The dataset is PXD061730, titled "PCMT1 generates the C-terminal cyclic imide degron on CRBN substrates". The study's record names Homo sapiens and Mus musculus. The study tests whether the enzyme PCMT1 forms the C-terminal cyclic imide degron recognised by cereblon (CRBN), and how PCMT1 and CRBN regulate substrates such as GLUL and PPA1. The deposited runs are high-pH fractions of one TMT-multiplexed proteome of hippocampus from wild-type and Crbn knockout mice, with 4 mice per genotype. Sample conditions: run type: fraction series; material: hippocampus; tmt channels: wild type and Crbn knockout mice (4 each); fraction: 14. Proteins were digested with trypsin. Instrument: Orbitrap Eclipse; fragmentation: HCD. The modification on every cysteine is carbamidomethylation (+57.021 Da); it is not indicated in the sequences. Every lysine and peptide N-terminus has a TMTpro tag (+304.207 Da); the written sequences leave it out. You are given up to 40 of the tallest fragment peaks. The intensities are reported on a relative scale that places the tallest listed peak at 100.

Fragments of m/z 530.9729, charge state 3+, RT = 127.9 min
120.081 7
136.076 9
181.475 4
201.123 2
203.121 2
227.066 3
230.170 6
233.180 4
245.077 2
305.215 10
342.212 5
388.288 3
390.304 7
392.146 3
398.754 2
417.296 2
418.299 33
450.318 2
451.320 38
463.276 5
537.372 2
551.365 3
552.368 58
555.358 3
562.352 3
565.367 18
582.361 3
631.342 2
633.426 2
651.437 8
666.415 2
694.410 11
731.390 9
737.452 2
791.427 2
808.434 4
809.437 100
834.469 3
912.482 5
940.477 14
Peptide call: LFEDMVTK
Confidence in the match: 0.99
Not ruled out: nothing close
Modified residues: only the fixed ones; Elemental formula: C60[13C]14H121N11[15N]4O20S; Calculated monoisotopic mass: 1589.8984 Da; Share of listed intensity explained: 81%; Backbone bonds with an ion: 7 of 7; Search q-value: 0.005; Observed mass: 1589.897 Da
Identified fragments:
809.44: b4
552.37: y2
451.32: y1
418.30: b1
565.37: b2
940.48: b5
694.41: b3
305.22: tag ion
651.44: y3
390.30: a1
120.08: Imm-F
912.48: a5
392.15: internal FED
227.07: internal ED-H2O
537.37: a2
245.08: internal ED
666.42: a3
791.43: b4-H2O
201.12: internal VT
633.43: y3-H2O